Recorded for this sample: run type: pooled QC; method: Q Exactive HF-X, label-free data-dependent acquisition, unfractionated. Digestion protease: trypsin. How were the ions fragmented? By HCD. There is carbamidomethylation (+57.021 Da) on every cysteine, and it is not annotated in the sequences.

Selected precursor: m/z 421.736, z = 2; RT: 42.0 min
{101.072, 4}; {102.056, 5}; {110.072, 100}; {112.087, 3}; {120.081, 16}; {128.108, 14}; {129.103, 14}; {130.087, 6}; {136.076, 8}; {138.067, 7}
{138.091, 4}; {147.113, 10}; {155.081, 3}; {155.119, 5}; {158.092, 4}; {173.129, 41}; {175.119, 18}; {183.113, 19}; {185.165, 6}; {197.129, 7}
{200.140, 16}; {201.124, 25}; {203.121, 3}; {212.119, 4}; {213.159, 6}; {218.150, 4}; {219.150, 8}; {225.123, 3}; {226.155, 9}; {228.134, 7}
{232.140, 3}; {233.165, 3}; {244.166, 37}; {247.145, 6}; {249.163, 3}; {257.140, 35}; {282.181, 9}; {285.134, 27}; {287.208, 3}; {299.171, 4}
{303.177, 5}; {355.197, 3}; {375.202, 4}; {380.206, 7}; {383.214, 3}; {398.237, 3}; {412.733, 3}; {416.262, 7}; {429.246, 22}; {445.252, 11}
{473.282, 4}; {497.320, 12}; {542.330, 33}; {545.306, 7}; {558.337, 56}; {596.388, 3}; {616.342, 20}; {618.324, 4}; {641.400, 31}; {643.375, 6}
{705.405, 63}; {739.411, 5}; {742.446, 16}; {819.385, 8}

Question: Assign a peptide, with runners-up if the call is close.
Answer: HFLNVGR
Confidence: secure

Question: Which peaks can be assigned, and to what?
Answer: 110.072 is immonium H, 705.405 is y(6), 558.337 is y(5), 257.140 is a(2), 285.134 is b(2), 175.119 is y(1), 200.140 is internal LN-CO, 120.081 is immonium F, 445.252 is y(4), 228.134 is internal LN, 380.206 is b(3)-H2O, 375.202 is internal FLN, 158.092 is y(1)-NH3, 232.140 is y(2), 112.087 is immonium R-NH3, 412.733 is precursor-H2O++

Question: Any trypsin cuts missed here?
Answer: No missed sites.